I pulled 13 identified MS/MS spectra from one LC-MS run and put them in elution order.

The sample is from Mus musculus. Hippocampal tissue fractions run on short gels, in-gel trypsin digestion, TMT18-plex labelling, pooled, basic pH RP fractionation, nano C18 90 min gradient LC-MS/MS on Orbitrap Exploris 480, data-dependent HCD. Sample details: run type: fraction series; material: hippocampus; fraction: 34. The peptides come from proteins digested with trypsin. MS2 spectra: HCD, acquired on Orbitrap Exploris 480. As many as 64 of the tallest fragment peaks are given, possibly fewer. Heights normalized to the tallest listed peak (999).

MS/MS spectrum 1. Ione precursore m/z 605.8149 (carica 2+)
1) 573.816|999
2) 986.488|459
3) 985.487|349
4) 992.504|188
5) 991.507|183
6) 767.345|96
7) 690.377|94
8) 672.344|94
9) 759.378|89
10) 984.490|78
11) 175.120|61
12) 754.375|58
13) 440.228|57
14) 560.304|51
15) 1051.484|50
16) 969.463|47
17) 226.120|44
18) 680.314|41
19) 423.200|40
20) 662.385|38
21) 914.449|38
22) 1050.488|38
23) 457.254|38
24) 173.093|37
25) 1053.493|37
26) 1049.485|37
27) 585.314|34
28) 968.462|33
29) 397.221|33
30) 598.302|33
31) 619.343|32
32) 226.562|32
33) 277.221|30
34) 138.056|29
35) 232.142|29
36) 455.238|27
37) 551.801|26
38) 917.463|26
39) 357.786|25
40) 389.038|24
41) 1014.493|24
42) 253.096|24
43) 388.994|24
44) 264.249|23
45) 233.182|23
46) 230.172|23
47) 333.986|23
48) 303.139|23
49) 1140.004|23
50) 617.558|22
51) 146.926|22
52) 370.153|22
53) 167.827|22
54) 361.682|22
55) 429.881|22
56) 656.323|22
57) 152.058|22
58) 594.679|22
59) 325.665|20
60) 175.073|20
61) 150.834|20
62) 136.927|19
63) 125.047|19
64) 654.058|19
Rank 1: [TMTpro]-M[Oxidation]SSGAPQGR
Conf.: probable, 90%
Annotation: 175.120 y1; 232.142 y2; 440.228 y4-NH3; 457.254 y4; 573.816 precursor-CH4SO²⁺; 585.314 y6; 619.343 b4-CH4SO; 672.344 y7; 690.377 b5-CH4SO; 754.375 b5; 759.378 y8

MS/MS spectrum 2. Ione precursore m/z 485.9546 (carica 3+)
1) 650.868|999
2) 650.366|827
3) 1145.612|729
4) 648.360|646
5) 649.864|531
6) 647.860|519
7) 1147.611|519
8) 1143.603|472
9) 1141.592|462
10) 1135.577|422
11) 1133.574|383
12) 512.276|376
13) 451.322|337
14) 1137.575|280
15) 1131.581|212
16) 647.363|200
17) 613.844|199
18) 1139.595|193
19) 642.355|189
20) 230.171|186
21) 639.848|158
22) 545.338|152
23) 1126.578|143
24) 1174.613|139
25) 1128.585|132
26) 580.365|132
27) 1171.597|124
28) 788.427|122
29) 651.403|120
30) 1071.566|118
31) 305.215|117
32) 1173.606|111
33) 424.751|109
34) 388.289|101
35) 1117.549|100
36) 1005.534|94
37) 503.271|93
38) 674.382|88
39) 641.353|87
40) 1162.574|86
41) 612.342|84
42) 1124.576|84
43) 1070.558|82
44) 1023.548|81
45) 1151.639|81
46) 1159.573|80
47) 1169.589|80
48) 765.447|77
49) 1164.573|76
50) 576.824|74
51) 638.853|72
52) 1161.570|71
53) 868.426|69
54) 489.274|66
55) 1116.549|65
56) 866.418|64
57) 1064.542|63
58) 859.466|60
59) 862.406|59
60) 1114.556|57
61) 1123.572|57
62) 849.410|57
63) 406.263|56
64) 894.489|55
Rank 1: [TMTpro]-TRENAEK[TMTpro]
Conf.: probable, 90%
Annotation: 305.215 intact tag; 406.263 b1; 451.322 y1; 503.271 b6²⁺; 545.338 b2-NH3; 580.365 y2; 651.403 y3; 674.382 b3-NH3; 765.447 y4; 788.427 b4-NH3; 859.466 b5-NH3; 894.489 y5; 1005.534 b6

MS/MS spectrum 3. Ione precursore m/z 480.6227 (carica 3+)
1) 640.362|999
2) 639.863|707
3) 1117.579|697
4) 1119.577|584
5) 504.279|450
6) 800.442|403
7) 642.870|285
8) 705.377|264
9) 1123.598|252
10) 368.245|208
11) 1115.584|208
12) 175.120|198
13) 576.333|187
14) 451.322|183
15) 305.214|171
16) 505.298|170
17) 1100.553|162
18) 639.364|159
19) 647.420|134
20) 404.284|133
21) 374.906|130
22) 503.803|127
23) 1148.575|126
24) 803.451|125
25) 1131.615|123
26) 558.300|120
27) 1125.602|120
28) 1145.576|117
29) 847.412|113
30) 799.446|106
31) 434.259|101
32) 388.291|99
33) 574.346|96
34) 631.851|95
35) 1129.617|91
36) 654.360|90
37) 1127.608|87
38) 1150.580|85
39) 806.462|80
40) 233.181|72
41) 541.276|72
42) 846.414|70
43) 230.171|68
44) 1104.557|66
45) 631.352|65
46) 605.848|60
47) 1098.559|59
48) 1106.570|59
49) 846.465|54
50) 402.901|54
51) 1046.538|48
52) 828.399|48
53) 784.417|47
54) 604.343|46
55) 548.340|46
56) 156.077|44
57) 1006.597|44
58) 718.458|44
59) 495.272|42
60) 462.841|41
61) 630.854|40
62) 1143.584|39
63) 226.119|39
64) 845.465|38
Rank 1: [TMTpro]-EAAEAGRK[TMTpro]
Conf.: probable, 95%
Annotation: 305.214 intact tag; 368.245 y4²⁺; 434.259 b1; 451.322 y1; 495.272 b7²⁺; 503.803 y7²⁺; 505.298 b2; 548.340 a3; 576.333 b3; 647.420 y3-NH3; 705.377 b4; 718.458 y4-NH3; 1006.597 y7

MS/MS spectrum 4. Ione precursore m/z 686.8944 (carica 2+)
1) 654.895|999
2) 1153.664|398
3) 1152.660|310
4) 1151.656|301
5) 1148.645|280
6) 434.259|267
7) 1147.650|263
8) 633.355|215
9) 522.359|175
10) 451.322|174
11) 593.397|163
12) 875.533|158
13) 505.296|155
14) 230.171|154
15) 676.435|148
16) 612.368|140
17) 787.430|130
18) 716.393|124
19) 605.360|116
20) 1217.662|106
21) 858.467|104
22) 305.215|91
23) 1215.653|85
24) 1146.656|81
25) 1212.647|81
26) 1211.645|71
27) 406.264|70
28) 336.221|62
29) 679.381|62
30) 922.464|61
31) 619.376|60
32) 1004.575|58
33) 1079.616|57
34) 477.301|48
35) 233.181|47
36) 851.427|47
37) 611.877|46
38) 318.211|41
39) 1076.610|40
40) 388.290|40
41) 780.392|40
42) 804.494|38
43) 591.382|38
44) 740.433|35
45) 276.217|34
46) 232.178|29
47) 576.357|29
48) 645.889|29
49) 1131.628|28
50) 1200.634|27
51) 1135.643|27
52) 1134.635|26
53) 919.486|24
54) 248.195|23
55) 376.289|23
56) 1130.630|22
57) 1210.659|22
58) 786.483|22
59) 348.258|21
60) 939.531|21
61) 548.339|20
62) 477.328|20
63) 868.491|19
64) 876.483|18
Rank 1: [TMTpro]-EAQM[Oxidation]AAK[TMTpro]
Conf.: confident, 99%
Annotation: 305.215 intact tag; 406.264 a1; 434.259 b1; 451.322 y1; 477.301 a2; 505.296 b2; 522.359 y2; 593.397 y3; 605.360 a3; 633.355 b3; 654.895 precursor-CH4SO²⁺; 676.435 y4-CH4SO; 716.393 b4-CH4SO; 740.433 y4; 780.392 b4; 787.430 b5-CH4SO; 804.494 y5-CH4SO; 851.427 b5; 858.467 b6-CH4SO; 868.491 y5; 875.533 y6-CH4SO; 922.464 b6; 939.531 y6

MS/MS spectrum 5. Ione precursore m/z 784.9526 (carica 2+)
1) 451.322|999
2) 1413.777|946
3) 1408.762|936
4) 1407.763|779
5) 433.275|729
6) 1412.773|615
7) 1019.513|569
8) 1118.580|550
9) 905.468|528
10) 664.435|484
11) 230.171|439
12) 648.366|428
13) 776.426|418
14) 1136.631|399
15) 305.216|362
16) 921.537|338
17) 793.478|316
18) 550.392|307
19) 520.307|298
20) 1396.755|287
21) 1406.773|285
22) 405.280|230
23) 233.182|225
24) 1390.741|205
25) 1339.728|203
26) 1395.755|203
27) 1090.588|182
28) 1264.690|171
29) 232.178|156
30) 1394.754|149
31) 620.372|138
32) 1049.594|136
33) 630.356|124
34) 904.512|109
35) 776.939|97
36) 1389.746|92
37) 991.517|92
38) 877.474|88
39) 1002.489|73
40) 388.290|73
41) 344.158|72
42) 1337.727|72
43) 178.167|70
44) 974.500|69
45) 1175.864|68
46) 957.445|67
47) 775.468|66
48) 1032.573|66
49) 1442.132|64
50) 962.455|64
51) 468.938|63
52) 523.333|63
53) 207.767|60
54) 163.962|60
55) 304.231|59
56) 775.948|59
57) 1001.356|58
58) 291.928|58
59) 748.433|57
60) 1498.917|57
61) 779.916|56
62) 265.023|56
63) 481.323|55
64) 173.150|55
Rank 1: [TMTpro]-QSQQENVK[TMTpro]
Conf.: confident, 99%
Annotation: 305.216 intact tag; 344.158 internal-SQQ; 405.280 a1; 433.275 b1; 451.322 y1; 520.307 b2; 550.392 y2; 620.372 a3; 630.356 b3-H2O; 648.366 b3; 664.435 y3; 748.433 a4; 775.468 y4-H2O; 775.948 precursor-H2O²⁺; 776.426 b4; 793.478 y4; 877.474 a5; 904.512 y5-NH3; 905.468 b5; 921.537 y5; 991.517 a6; 1002.489 b6-NH3; 1019.513 b6; 1032.573 y6-NH3; 1049.594 y6; 1090.588 a7; 1118.580 b7; 1136.631 y7

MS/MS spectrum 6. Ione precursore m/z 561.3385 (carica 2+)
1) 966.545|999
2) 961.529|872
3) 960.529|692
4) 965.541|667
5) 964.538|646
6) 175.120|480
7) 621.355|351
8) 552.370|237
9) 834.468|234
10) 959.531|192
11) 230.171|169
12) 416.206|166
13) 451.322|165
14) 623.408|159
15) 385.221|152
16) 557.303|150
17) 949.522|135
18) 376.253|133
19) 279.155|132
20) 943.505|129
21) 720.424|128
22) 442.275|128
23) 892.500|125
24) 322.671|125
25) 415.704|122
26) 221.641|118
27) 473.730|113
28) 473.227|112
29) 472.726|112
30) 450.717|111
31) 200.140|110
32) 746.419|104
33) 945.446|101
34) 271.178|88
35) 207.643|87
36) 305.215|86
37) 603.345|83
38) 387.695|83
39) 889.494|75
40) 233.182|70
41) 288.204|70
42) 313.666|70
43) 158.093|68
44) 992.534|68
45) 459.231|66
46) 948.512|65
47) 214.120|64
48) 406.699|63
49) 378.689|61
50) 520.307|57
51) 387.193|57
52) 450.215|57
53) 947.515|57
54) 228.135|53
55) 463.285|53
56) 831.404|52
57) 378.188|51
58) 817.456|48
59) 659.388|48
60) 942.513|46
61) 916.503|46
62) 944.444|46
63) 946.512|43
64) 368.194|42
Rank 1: [TMTpro]-ASGTVNIR
Conf.: confident, 99%
Annotation: 158.093 y1-NH3; 175.120 y1; 271.178 y2-NH3; 288.204 y2; 305.215 intact tag; 376.253 b1; 385.221 y3-NH3; 463.285 b2; 520.307 b3; 603.345 b4-H2O; 621.355 b4; 659.388 y6; 720.424 b5; 746.419 y7; 834.468 b6

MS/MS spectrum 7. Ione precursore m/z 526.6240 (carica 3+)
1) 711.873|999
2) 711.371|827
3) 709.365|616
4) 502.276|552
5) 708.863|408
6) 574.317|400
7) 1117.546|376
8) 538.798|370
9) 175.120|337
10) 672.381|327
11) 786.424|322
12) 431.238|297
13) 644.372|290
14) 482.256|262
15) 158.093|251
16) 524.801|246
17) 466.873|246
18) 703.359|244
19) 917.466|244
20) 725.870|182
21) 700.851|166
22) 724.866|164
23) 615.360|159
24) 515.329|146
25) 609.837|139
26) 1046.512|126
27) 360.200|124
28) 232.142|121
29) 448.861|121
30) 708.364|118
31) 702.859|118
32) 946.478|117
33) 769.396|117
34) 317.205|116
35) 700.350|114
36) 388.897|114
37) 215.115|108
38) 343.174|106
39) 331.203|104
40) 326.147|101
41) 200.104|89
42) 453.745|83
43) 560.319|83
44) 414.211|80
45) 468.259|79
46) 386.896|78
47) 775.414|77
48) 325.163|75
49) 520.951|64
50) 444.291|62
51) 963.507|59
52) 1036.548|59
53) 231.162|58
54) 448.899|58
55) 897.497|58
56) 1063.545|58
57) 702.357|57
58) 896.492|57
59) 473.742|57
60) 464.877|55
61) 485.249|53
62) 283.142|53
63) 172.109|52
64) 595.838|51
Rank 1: [TMTpro]-RAEMNGLAAQGR
Conf.: confident, 99%
Annotation: 158.093 y1-NH3; 172.109 internal-AQ-CO; 175.120 y1; 200.104 internal-AQ; 215.115 y2-NH3; 231.162 b1²⁺; 232.142 y2; 331.203 b3²⁺; 343.174 y3-NH3; 360.200 y3; 414.211 y4-NH3; 431.238 y4; 453.745 b5²⁺; 473.742 b6-NH3²⁺; 482.256 b6²⁺; 485.249 y5-NH3; 502.276 y5; 515.329 b2-NH3; 520.951 precursor-NH3³⁺; 538.798 b7²⁺; 574.317 b8²⁺; 609.837 b9²⁺; 615.360 y6; 644.372 b3-NH3; 672.381 y7; 769.396 y8-NH3; 775.414 b4-NH3; 786.424 y8; 917.466 y9; 946.478 b6-NH3; 963.507 b6; 1046.512 y10; 1117.546 y11

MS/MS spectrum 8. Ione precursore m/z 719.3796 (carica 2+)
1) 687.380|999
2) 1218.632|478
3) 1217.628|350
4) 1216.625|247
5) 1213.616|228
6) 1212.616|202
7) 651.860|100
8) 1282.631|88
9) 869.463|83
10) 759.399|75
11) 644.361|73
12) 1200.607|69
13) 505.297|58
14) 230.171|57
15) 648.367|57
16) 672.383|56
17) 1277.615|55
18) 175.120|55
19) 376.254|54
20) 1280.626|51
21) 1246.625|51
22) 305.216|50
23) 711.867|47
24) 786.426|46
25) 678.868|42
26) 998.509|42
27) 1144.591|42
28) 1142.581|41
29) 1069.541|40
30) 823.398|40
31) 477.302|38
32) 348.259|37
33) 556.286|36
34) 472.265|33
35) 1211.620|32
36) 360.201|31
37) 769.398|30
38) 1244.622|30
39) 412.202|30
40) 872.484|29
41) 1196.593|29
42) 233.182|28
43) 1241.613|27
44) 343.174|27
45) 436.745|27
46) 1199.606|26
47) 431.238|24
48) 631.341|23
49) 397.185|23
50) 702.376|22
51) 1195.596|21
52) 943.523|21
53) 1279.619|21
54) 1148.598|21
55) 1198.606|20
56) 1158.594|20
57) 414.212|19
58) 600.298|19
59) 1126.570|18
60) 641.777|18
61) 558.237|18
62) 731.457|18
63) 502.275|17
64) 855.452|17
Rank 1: [TMTpro]-AEM[Oxidation]NGLAAQGR
Conf.: probable, 90%
Annotation: 175.120 y1; 305.216 intact tag; 343.174 y3-NH3; 348.259 a1; 360.201 y3; 376.254 b1; 414.212 y4-NH3; 431.238 y4; 477.302 a2; 502.275 y5; 505.297 b2; 672.383 y7; 687.380 precursor-CH4SO²⁺; 702.376 b4-CH4SO; 759.399 b5-CH4SO; 769.398 y8-NH3; 786.426 y8; 823.398 b5; 869.463 y9-CH4SO; 872.484 b6-CH4SO; 943.523 b7-CH4SO; 998.509 y10-CH4SO

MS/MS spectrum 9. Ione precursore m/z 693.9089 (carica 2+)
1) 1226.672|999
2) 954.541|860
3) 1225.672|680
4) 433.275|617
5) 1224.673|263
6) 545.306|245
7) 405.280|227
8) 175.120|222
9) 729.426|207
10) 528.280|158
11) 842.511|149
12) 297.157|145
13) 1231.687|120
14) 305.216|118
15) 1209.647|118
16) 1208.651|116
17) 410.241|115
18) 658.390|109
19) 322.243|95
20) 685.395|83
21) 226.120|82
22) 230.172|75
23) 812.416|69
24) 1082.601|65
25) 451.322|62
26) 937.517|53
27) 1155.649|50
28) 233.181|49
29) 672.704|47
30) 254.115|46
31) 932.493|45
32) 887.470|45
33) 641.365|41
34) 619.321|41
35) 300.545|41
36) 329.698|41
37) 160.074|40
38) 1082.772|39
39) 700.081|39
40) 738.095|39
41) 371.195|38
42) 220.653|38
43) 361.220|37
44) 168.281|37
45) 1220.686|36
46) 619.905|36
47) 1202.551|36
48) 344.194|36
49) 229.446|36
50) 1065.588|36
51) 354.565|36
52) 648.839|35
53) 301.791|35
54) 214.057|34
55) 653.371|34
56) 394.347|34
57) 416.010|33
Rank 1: [TMTpro]-QPQAIPSSVR
Conf.: confident, 99%
Annotation: 175.120 y1; 226.120 internal-PQ; 297.157 internal-PQA; 305.216 intact tag; 329.698 y6²⁺; 344.194 y3-NH3; 361.220 y3; 371.195 internal-PSSV; 405.280 a1; 410.241 internal-PQAI; 433.275 b1; 528.280 y5-NH3; 545.306 y5; 641.365 b3-NH3; 658.390 b3; 685.395 precursor-NH3²⁺; 729.426 b4; 842.511 b5; 937.517 y9-NH3; 954.541 y9

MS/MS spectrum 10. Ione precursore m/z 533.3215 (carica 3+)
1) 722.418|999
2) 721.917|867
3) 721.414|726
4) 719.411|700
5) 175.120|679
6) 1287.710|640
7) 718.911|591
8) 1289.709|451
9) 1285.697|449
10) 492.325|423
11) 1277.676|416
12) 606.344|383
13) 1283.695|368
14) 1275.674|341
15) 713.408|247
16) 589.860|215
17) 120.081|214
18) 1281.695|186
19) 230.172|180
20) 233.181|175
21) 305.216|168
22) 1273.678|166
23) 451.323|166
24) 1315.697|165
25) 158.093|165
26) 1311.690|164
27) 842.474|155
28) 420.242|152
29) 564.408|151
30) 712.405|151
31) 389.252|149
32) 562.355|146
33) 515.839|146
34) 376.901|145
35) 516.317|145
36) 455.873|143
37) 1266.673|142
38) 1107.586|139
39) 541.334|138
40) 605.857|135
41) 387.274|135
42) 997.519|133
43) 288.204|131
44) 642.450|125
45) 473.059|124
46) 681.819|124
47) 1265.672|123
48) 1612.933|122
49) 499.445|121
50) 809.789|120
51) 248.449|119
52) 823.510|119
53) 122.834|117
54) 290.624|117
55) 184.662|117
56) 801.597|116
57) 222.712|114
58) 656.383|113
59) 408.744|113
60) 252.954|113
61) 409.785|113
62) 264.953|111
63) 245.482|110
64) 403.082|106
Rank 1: [TMTpro]-DTK[TMTpro]EEVLR
Conf.: probable, 90%
Annotation: 158.093 y1-NH3; 175.120 y1; 288.204 y2; 305.216 intact tag; 387.274 y3; 420.242 b1; 516.317 y4; 589.860 y7²⁺; 606.344 b5²⁺

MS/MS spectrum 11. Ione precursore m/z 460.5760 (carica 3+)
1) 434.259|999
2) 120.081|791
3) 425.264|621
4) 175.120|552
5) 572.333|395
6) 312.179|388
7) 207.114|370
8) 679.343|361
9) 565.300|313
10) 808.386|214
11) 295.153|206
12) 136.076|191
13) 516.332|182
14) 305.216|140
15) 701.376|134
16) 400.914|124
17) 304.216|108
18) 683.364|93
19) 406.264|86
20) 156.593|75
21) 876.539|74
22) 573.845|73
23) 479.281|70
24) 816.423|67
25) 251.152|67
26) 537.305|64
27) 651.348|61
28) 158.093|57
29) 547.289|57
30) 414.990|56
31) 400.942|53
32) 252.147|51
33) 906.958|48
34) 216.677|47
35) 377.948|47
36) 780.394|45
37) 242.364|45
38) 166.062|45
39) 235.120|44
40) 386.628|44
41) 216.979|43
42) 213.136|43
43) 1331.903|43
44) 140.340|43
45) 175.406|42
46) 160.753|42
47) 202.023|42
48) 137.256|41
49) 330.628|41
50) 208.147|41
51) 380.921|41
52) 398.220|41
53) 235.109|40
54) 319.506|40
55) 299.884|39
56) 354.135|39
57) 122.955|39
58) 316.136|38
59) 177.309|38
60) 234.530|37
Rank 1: [TMTpro]-EMNEFIHR
Conf.: confident, 99%
Annotation: 120.081 F immonium; 156.593 y2²⁺; 158.093 y1-NH3; 175.120 y1; 213.136 y3²⁺; 251.152 internal-IH; 295.153 y2-NH3; 305.216 intact tag; 312.179 y2; 398.220 internal-FIH; 406.264 a1; 425.264 y3; 434.259 b1; 537.305 a2; 547.289 b2-H2O; 565.300 b2; 572.333 y4; 651.348 a3; 679.343 b3; 683.364 y5-H2O; 701.376 y5; 780.394 a4; 808.386 b4

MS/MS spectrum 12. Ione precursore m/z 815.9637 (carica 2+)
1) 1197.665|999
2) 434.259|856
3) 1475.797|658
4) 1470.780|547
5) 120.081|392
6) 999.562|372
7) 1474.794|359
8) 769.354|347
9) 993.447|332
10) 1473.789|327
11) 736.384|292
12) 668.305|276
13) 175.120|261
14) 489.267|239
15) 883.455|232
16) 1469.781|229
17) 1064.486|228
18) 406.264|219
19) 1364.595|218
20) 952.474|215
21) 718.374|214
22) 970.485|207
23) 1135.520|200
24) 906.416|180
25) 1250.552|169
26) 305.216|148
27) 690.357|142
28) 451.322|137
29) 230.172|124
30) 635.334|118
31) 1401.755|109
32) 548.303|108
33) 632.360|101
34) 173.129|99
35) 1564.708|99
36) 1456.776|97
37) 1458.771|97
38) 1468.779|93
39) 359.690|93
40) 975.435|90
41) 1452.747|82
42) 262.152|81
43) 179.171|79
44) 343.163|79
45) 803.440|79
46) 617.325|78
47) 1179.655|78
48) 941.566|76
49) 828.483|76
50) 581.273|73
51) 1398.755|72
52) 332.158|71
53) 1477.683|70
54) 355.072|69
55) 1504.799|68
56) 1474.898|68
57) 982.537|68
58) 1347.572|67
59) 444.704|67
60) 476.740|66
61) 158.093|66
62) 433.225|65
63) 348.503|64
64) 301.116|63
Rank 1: [TMTpro]-EPTPVLGSGASVGR
Conf.: probable, 90%
Annotation: 158.093 y1-NH3; 175.120 y1; 305.216 intact tag; 406.264 a1; 434.259 b1; 632.360 b3; 690.357 y8; 803.440 y9; 828.483 b5; 941.566 b6; 982.537 y11-NH3; 999.562 y11; 1179.655 y13-H2O; 1197.665 y13
Likely also present: [TMTpro]-ENSTFSINDAASHTSTMSSR/3 at m/z 816.39, with 262.152 y2; 548.303 b2; 581.273 y5; 635.334 b3; 668.305 y6; 736.384 b4; 769.354 y7; 883.455 b5; 906.416 y8; 970.485 b6; 993.447 y9; 1064.486 y10; 1135.520 y11; 1250.552 y12; 1364.595 y13; 1477.683 y14; 1564.708 y15

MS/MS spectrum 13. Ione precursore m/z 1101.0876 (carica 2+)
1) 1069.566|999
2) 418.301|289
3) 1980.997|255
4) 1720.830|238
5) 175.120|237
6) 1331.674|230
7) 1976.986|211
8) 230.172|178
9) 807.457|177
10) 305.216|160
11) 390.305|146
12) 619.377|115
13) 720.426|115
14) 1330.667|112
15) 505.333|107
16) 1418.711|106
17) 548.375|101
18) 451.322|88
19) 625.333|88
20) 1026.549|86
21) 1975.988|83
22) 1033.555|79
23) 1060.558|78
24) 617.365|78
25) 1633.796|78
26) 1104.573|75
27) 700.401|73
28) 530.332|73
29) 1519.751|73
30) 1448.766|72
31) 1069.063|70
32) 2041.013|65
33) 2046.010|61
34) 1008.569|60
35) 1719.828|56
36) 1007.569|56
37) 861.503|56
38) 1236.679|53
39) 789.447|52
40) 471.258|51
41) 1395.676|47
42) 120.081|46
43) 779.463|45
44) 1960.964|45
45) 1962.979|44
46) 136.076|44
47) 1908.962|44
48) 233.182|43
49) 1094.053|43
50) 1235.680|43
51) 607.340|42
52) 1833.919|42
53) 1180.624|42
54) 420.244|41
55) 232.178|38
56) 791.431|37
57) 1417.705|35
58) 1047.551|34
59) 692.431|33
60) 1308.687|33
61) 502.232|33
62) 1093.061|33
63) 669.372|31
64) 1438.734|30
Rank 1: [TMTpro]-SQSFPDVEPQLPQAPTR
Conf.: probable, 90%
Annotation: 120.081 F immonium; 175.120 y1; 305.216 intact tag; 607.340 b3; 669.372 y6; 1007.569 y9; 1008.569 y9 M+1; 1047.551 b7-H2O; 1235.680 y11; 1236.679 y11 M+1; 1908.962 b15-NH3